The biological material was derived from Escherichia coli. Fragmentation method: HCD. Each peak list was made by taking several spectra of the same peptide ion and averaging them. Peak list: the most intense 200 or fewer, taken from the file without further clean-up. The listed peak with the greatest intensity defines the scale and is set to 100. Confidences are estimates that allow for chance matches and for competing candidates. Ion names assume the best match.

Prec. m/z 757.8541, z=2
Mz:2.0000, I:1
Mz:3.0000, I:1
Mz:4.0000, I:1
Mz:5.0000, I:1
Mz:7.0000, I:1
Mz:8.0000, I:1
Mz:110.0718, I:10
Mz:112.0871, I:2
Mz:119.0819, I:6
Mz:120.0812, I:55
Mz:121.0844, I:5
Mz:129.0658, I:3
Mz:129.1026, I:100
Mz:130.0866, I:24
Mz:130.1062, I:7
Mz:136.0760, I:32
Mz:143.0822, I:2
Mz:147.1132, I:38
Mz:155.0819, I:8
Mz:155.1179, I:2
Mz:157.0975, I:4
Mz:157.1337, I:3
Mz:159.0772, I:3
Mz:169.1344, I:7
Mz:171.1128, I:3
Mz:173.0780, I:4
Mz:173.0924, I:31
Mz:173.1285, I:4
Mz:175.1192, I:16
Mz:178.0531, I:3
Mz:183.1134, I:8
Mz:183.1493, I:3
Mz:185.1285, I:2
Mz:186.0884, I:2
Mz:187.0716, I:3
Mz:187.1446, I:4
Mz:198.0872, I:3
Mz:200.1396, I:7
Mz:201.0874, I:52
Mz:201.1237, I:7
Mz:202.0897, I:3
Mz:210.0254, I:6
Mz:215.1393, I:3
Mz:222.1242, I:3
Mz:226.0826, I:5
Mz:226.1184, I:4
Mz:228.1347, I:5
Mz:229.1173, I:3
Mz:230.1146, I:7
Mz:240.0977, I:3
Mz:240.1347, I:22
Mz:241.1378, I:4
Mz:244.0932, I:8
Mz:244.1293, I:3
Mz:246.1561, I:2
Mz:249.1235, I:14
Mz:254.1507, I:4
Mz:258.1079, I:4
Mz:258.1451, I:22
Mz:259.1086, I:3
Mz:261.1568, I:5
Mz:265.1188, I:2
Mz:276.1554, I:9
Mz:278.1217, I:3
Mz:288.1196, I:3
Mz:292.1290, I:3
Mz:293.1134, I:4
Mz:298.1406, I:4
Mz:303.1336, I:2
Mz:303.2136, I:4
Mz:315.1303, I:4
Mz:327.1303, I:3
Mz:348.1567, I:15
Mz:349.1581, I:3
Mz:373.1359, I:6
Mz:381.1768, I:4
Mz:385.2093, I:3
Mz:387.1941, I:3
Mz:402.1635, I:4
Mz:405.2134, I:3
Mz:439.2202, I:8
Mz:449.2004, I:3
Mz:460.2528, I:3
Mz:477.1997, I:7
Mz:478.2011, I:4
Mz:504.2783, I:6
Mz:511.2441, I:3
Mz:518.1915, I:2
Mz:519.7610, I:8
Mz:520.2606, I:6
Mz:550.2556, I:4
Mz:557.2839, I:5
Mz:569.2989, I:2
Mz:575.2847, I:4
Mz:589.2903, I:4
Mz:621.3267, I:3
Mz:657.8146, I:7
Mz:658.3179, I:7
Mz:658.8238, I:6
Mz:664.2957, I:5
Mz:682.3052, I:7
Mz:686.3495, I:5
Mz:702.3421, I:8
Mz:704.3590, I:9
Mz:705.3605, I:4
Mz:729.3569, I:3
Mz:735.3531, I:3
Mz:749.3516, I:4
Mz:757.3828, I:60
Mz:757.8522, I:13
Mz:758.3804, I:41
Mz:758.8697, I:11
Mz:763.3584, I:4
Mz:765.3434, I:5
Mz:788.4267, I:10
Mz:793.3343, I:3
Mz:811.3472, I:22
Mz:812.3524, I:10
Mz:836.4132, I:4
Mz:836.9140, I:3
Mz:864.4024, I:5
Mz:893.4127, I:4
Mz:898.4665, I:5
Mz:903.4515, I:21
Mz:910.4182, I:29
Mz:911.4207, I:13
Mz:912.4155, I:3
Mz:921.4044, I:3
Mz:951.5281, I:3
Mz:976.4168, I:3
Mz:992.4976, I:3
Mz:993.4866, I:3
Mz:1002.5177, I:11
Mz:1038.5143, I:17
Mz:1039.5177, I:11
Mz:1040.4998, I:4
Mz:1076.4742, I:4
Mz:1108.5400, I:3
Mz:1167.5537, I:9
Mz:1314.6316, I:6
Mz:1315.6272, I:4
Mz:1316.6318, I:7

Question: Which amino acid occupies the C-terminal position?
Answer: K, lysine.

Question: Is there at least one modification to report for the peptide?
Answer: Yes, it carries formylation on S8.

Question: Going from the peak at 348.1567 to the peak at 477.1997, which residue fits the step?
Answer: It works out to 129.0430, which fits glutamate (E) (residue mass 129.0426).

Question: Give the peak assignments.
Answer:
y1 +K 147.1132
y2 +E 276.1554
y3 +Y 439.2202
y5 +S[+27.9949]Q 682.3052
y6 +E 811.3472
y7 +V 910.4182
y8 +K 1038.5143
y8(2+) 519.7610
y9 +E 1167.5537
y10 +F 1314.6316
y10(2+) 657.8146
b2 +AE 201.0874
b3 +F 348.1567
b4 +E 477.1997
b6 +KV 704.3590
y1-H2O 129.1026
y1-NH3 130.0866
y2-H2O 258.1451
y4-NH3 550.2556
y5-H2O 664.2957
y6-H2O 793.3343
y8-NH3(2+) 511.2441
b6-H2O 686.3495
a2 173.0924
a4 449.2004
precursor(2+) 757.8522
int. VE-CO 201.1237
int. S[+27.9949]Q-H2O 226.0826
int. VE 229.1173
int. S[+27.9949]Q 244.0932
int. YE-CO 265.1188
int. QY 292.1290
int. YE 293.1134
int. ES[+27.9949]Q 373.1359
int. FEK 405.2134
int. FEKV 504.2783
immonium F 120.0812
immonium Y 136.0760
immonium F isotope 121.0844
y1-H2O isotope 130.1062
b2 isotope 202.0897
b3 isotope 349.1581
b4 isotope 478.2011
y8(2+) isotope 520.2606
y10(2+) isotope 658.3179
y10(2+) 2nd isotope 658.8238
b6 isotope 705.3605
y6 isotope 812.3524
y7 isotope 911.4207
y7 2nd isotope 912.4155
y8 isotope 1039.5177
y10 isotope 1315.6272
y10 2nd isotope 1316.6318

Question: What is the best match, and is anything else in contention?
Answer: AEFEKVES[+27.9949]QYEK
Match probability: 0.99

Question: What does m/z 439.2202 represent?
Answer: Identity of m/z 439.2202: y3 - the last 3 residues (YEK), charge 1+.

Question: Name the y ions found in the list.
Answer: y1, y2, y3, y5, y6, y7, y8, y9 and y10.

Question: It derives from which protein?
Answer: Uncharacterized protein YahO (yahO, P75694), residues 28 to 39.